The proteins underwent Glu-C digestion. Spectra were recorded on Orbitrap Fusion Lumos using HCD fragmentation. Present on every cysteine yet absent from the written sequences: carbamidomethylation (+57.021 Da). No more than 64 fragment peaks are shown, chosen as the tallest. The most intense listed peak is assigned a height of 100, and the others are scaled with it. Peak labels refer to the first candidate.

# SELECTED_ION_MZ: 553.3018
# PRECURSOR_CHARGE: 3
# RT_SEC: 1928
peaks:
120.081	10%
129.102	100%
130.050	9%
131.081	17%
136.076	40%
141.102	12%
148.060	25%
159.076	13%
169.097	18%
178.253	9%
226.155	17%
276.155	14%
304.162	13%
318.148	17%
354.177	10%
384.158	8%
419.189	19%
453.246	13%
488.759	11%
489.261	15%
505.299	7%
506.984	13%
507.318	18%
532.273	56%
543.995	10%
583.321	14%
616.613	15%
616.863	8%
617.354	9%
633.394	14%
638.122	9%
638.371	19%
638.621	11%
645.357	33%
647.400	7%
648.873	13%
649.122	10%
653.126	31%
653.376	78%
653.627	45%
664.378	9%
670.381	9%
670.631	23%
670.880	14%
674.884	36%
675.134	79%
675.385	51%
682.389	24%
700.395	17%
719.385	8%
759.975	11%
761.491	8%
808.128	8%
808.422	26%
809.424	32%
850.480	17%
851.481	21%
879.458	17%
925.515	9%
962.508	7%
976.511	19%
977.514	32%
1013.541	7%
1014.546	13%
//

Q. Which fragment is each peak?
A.
* 148.060 = y1
* 304.162 = y2
* 419.189 = y3
* 532.273 = y4
* 645.357 = y5
* 808.422 = y6
* 879.458 = y7
* 976.511 = y8
* 488.759 = y8^2+
* 583.321 = b6
* 682.389 = b7
* 850.480 = b9
* 1013.541 = b10
* 130.050 = y1-H2O
* 664.378 = b7-H2O
* 354.177 = internal PQGA
* 453.246 = internal PQGAV
* 136.076 = Imm-Y

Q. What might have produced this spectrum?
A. KTPQGAVPAYLLDRE, 99%

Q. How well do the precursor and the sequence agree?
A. We calculate m/z 553.3018, so the error is 0.0 ppm.

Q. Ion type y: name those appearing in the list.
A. y1, y2, y3, y4, y5, y6, y7 and y8.